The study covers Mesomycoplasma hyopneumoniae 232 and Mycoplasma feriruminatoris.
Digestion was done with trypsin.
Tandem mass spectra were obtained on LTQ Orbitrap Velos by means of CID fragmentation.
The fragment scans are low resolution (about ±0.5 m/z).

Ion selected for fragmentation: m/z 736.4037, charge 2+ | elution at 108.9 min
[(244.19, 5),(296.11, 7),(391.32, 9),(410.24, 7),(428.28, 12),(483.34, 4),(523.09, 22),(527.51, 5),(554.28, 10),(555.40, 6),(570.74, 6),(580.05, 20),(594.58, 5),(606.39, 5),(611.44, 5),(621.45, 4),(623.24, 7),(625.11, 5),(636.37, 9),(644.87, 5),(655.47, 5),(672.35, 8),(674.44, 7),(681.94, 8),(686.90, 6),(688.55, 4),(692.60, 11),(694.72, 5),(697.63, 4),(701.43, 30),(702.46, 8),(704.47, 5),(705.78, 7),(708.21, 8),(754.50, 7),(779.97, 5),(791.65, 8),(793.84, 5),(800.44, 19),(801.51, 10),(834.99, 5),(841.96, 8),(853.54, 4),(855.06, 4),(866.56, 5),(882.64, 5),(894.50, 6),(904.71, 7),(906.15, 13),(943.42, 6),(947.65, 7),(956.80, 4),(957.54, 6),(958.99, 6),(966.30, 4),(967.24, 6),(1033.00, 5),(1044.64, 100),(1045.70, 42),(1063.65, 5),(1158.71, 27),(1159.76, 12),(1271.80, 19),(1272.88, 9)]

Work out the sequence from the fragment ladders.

With m/z 736.4037 and charge 2+, the precursor has a neutral mass of 1470.793 Da.

y ladder from the C-terminus, baseline water + proton = 19.018:
y2 244.19: +225.17 = a mass that would fit K/Q + P
y3 391.32: +147.13 = F
y4 554.28: +162.96 = Y
y5 701.43: +147.15 = F
y6 800.44: +99.01 = V
y7 947.65: +147.21 = F
y8 1044.64: +96.99 = P
y9 1158.71: +114.07 = N
y10 1271.80: +113.09 = L/I
End of the y ladder to MH+: 200.00 = a mass that would fit A + E, or L/I + S, or T + V

b ladder as read from the N-terminus, with a proton (1.007) as the base:
b(n) 428.28: +427.27 = an open gap
b(n) 672.35: +244.07 = a mass that would fit D + E, or F + P, or L/I + M, or M(+15.99) + P

So far the sequence reads [200.00 Da]LNPFVFYF[225.17 Da], with masses in place of the unread parts. Read L as L or I.

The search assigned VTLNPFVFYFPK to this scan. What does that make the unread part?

- VT: calculated 200.116, observed 200.00
- PK: calculated 225.148, observed 225.17
Whole peptide: calculated 1470.791 Da, measured 1470.793.

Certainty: 0.99
Ions assigned:
244.19,y2
296.11,b3-H2O
391.32,y3
410.24,b4-H2O
428.28,b4
523.09,y8²⁺
554.28,y4
580.05,y9²⁺
636.37,y10²⁺
655.47,b6-NH3
672.35,b6
686.90,y11²⁺
701.43,y5
702.46,y5 isotope
754.50,b7-NH3
800.44,y6
801.51,y6 isotope
947.65,y7
1044.64,y8
1045.70,y8 isotope
1063.65,b9-H2O
1158.71,y9
1159.76,y9 isotope
1271.80,y10
1272.88,y10 isotope